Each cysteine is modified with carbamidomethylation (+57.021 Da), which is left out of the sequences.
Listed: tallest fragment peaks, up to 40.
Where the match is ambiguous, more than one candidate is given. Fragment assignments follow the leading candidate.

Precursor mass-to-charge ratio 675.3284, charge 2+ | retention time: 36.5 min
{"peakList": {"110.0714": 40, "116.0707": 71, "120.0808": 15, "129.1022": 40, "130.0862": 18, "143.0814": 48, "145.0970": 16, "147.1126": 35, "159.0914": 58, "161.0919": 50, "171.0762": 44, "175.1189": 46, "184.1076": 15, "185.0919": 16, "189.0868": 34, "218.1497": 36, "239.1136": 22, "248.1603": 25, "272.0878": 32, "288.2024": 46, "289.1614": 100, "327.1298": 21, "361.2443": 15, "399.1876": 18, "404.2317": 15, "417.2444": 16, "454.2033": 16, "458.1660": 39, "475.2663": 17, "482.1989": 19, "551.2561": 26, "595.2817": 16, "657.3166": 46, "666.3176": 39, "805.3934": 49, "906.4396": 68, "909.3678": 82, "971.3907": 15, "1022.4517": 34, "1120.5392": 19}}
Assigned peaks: 129.10 is y1-H2O | 130.09 is y1-NH3 | 147.11 is y1 | 248.16 is y2 | 327.13 is b3-H2O | 361.24 is y3 | 666.32 is precursor-H2O++ | 805.39 is y7 | 906.44 is y8 | 971.39 is b9-H2O | 1120.54 is y10
Plausible peptides:
1. QTDVTGEEELTK (0.99)
Modifications: none | Monoisotopic mass: 1348.6358 Da | Precursor mass error: +4.8 ppm | Intensity explained: 25% | Source protein: Mediator of DNA damage checkpoint protein 1 (MDC1, Q14676) | Taxon: Homo sapiens

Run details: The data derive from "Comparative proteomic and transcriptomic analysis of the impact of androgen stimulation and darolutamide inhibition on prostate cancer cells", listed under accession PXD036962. Organism(s): Homo sapiens. Proteins were subjected to digestion with trypsin. Spectra were recorded on Q Exactive Plus using HCD fragmentation.